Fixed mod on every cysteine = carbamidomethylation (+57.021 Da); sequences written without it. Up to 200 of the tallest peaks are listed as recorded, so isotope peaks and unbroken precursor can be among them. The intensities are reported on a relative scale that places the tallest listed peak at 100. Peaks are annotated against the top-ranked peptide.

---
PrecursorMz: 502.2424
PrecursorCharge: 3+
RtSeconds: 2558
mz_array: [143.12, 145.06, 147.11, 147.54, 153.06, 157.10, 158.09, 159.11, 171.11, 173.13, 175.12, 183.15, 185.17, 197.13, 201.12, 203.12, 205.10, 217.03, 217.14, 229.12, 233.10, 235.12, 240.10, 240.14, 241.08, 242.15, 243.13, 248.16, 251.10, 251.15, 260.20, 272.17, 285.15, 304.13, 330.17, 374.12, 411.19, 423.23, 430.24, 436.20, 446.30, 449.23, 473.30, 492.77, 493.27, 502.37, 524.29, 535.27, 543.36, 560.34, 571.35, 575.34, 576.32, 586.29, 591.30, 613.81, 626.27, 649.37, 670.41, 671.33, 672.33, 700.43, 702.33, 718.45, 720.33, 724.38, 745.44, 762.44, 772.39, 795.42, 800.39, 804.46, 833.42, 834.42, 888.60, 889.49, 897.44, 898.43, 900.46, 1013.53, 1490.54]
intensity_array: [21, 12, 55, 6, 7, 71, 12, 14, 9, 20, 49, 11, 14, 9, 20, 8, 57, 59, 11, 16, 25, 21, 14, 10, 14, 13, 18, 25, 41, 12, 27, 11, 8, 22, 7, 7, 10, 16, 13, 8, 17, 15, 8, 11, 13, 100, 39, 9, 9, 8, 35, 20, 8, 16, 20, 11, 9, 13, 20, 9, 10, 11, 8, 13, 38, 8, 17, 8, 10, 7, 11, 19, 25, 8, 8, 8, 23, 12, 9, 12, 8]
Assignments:
- 147.11: y1
- 205.10: a2
- 233.10: b2
- 436.20: y4
- 449.23: y8 2+
- 535.27: y5
- 672.33: y6
- 702.33: y12 2+
- 800.39: y7
- 897.44: y8
What it could be:
1) TMLDFPQHVSSDK - 0.99
Elemental formula: C65H101N17O22S; Theoretical neutral mass: 1503.7028 Da; Backbone bonds with an ion: 8 of 12; Protein match: Neurolysin, mitochondrial (NLN, A2VDQ5); Protein's organism: Bos taurus; Observed mass: 1503.705 Da; Order not fixed by the main ion series: L3-F5, S10-D12

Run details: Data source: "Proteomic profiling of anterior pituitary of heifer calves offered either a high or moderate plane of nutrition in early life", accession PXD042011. The sample comes from Bos taurus. The sample: material: anterior pituitary; treatment: high plane of nutrition; time: 21 weeks of age. The digest was prepared with trypsin. The instrument was Q Exactive HF, and the fragmentation method was HCD.